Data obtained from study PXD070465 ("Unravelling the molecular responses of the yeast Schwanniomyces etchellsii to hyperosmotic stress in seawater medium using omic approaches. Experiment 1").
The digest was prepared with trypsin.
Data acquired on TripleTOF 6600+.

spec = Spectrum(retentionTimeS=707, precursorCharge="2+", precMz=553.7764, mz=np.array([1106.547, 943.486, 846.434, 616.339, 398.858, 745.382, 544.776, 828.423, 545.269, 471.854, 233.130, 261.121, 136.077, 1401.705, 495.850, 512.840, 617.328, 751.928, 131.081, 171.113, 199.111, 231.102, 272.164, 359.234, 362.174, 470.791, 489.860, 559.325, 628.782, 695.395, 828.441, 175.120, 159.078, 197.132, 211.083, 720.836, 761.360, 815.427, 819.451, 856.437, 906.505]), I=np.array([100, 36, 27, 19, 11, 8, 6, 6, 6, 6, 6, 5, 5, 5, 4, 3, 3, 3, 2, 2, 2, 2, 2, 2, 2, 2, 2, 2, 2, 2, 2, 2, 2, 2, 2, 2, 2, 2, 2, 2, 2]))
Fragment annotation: 175.120: y1; 359.234: y3; 559.325: y5; 616.339: y6; 745.382: y7; 846.434: y8; 943.486: y9; 261.121: b2; 362.174: b3; 828.423: y8-H2O; 233.130: a2; 544.776: prec-H2O^2; 545.269: prec-NH3^2; 1106.547: prec; 136.077: immonium Y
Best hit: YPTEGAELAR (prob. 0.99)
Modified residues: none | Molecular formula: C48H75N13O17 | Share of listed intensity explained: 76% | Bond coverage: 7 of 9 | Order not shown by the fragments: A6-E7, L8-A9